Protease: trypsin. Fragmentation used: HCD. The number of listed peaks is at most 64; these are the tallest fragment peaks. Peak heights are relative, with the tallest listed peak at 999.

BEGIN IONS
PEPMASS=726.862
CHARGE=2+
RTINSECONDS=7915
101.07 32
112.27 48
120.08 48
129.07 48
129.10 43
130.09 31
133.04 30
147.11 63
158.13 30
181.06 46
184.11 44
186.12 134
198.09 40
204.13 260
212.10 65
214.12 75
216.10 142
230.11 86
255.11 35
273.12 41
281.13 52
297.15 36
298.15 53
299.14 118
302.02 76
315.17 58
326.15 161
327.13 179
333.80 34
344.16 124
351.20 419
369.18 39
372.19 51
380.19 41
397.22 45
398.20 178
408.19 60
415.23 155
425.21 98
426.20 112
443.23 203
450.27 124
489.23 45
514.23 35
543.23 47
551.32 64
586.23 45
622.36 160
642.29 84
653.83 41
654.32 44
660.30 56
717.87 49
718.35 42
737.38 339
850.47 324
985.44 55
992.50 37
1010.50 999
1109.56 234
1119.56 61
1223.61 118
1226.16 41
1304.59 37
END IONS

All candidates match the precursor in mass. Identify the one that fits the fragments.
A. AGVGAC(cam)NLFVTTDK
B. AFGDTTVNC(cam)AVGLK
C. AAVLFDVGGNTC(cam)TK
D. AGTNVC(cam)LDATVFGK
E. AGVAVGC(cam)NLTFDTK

D, peptide AGTNVC(cam)LDATVFGK. b and y ions matched in the spectrum: 2 for A, 1 for B, 2 for C, 15 for D and 2 for E.

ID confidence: 99%
Marked peaks:
101.07  a2+
120.08  imm F
129.07  b2+
129.10  y1-H2O+
130.09  y1-NH3+
133.04  imm C(cam)
147.11  y1+
186.12  y2-H2O+
198.09  int TN-H2O
204.13  y2+
212.10  b3-H2O+
214.12  int NV
216.10  int TN
230.11  b3+
255.11  int GTN-H2O
273.12  int GTN
297.15  int TNV-H2O
315.17  int TNV
326.15  b4-H2O+
327.13  b4-NH3+
344.16  b4+
351.20  y3+
372.19  int GTNV
415.23  a5+
425.21  b5-H2O+
426.20  b5-NH3+
443.23  b5+
450.27  y4+
551.32  y5+
586.23  b6-NH3+
622.36  y6+
653.83  y12-H2O++
654.32  y12-NH3++
718.35  parent-NH3++
737.38  y7+
850.47  y8+
985.44  b10-H2O+
992.50  y9-H2O+
1010.50  y9+
1109.56  y10+
1223.61  y11+